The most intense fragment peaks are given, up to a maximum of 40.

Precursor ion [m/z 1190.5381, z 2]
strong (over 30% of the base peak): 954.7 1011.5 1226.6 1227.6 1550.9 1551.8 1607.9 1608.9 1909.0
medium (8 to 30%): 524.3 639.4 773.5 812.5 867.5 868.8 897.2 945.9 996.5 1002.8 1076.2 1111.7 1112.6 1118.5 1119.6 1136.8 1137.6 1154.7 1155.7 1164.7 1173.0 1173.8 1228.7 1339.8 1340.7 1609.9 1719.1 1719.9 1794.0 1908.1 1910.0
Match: ETEIN(+0.98)GQGPNIDDEDIDTLYK - uncertain / ETEINGQGPN(+0.98)IDDEDIDTLYK - outside chance / ETEINGQ(+0.98)GPNIDDEDIDTLYK - outside chance
Protein: Tagatose-6-phosphate kinase (fruK, Q185E1); Precursor neutral mass: 2379.062 Da
Matched peaks for the first candidate: 524.3: y4 | 639.4: y5 | 773.5: b7 | 812.5: b8-H2O | 867.5: y7 | 868.8: y15²⁺ | 897.2: y16²⁺ | 954.7: y17²⁺ | 996.5: y8 | 1111.7: y9 | 1154.7: b11 | 1155.7: b11 isotope | 1226.6: y10 | 1339.8: y11 | 1340.7: y11 isotope | 1550.9: y13 | 1607.9: y14 | 1908.1: y17

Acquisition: Sample origin: Clostridioides difficile 630. Conditions of this sample: strain: 630Δerm; material: cells; extract: cytosolic protein fraction; medium: brain heart infusion (BHI) complex medium; time: late exponential phase; internal standard: 15N-labelled cells grown on 15N-CDCM. Digestion was done with trypsin. Precursors were fragmented using CID; instrument: LTQ Orbitrap Velos. Low-resolution MS/MS; allow 0.5 m/z on fragment masses.